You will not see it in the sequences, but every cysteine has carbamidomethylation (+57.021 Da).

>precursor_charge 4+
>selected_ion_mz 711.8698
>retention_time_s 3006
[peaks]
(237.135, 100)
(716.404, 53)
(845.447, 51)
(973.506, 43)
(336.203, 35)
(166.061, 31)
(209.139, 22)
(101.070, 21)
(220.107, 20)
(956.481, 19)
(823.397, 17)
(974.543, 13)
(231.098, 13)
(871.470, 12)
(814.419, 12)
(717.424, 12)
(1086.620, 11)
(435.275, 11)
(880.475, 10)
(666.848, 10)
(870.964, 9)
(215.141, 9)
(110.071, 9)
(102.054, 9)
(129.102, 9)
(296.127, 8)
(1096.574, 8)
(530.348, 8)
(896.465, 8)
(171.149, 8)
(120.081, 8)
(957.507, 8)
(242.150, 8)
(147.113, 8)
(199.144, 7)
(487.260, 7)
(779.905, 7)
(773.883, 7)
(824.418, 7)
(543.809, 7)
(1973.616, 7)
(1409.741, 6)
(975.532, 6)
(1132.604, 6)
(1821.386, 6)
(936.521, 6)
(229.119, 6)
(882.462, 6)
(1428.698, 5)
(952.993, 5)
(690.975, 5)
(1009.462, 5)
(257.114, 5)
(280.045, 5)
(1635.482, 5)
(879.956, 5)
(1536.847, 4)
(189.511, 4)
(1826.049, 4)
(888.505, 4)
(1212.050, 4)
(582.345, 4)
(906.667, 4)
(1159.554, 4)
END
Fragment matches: {"y1 +K": 147.113, "y5": 530.348, "y7 +GE": 716.404, "y8 +E": 845.447, "y9 +Q": 973.506, "y9(2+)": 487.260, "y10(2+) +L": 543.809, "b2 +VH": 237.135, "b3 +V": 336.203, "b4 +V": 435.275, "b5 +F": 582.345, "b11(2+)": 666.848, "b13(2+) +PE": 779.905, "b14(2+) +S": 823.397, "b15(2+) +L": 879.956, "y1-H2O": 129.102, "y9-NH3": 956.481, "a2": 209.139, "VV-CO internal": 171.149, "VV internal": 199.144, "TE internal": 231.098, "LQ internal": 242.150, "imm(Q)": 101.070, "imm(E)": 102.054, "imm(H)": 110.071, "imm(F)": 120.081}
Rank 1: VHVVFSTERYNPESLLQEGEGRLGK
Confidence: 99%
Not ruled out: n/a
Mods: none; Error: -2.3 ppm; Matched intensity: 62%; Taxon: Homo sapiens; Neutral mass: 2843.450 Da; Residues the ladder does not order: V1-H2, S6-N11, P12-E13, G19-E20, G21-G24

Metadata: Organism(s): Homo sapiens. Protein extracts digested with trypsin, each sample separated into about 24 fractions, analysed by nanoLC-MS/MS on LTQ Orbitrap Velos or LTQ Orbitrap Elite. Digested with trypsin. Fragment ions were generated by HCD.